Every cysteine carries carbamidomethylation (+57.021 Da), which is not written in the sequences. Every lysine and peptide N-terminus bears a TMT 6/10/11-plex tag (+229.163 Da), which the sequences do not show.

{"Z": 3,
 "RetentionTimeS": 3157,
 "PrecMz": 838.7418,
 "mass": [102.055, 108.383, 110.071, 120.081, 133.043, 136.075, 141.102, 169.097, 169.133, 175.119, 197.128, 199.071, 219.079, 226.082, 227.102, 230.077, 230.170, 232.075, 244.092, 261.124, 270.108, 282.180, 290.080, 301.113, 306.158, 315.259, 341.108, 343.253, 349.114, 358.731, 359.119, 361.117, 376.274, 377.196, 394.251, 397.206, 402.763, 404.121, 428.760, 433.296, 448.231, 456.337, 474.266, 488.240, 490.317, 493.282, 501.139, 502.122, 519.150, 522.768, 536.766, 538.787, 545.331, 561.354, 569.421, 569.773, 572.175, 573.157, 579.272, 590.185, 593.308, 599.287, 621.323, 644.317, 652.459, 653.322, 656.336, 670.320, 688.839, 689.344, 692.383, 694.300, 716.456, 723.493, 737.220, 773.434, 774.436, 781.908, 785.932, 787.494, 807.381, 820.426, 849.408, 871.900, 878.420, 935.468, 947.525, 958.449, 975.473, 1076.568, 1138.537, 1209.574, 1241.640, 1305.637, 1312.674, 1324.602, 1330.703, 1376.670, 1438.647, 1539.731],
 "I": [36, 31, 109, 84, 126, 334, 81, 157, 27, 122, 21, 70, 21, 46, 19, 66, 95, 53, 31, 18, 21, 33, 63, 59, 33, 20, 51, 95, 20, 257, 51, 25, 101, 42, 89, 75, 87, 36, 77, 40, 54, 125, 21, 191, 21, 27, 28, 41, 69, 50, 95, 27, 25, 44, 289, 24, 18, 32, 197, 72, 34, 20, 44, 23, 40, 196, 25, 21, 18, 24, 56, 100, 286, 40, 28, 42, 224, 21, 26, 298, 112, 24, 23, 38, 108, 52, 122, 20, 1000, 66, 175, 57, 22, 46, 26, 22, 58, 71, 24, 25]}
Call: ILIM(ox)ACENDAYPALDMAAMR, secure
Formula: C104[13C]4H177N26[15N]O33S4
Calculated monoisotopic mass: 2513.1990 Da
Precursor mass error: +1.8 ppm
Share of listed intensity explained: 68%
Backbone bonds with an ion: 19 of 19
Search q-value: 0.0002
Observed mass: 2513.204 Da
Stretches of unproven order: none
Interpreted peaks:
175.12	y1 +R
306.16	y2 +M
377.20	y3 +A
448.23	y4 +A
579.27	y5 +M
694.30	y6 +D
807.38	y7 +L
878.42	y8 +A
975.47	y9 +P
488.24	y9++
1138.54	y10 +Y
569.77	y10++
1209.57	y11 +A
1324.60	y12 +D
1438.65	y13 +N
343.25	b1 +I
456.34	b2 +L
569.42	b3 +I
716.46	b4 +M(ox)
787.49	b5 +A
947.53	b6 +C
1076.57	b7 +E
1305.64	b9 +ND
1376.67	b10 +A
1539.73	b11 +Y
958.45	y9-NH3
652.46	b4-CH4SO
723.49	b5-CH4SO
1241.64	b9-CH4SO
1312.67	b10-CH4SO
315.26	a1
141.10	internal-PA-CO
169.10	internal-PA
219.08	internal-M(ox)A
226.08	internal-EN-H2O
230.08	internal-ND
232.08	internal-AC
244.09	internal-EN
261.12	internal-IM(ox)
282.18	internal-PAL
290.08	internal-CE
301.11	internal-NDA
341.11	internal-END-H2O
359.12	internal-END
361.12	internal-ACE
397.21	internal-PALD
404.12	internal-CEN
519.15	internal-CEND
599.29	internal-PALDMA
102.06	E immonium
133.04	C(cam) immonium
136.08	Y immonium
230.17	intact tag

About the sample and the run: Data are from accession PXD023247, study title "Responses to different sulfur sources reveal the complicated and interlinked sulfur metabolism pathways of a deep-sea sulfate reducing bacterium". Origin (species): Oceanidesulfovibrio marinus. Sample conditions: run type: fraction series; strain: CS1; material: cells. The protease here was trypsin. Instrument: Q Exactive Plus, HCD.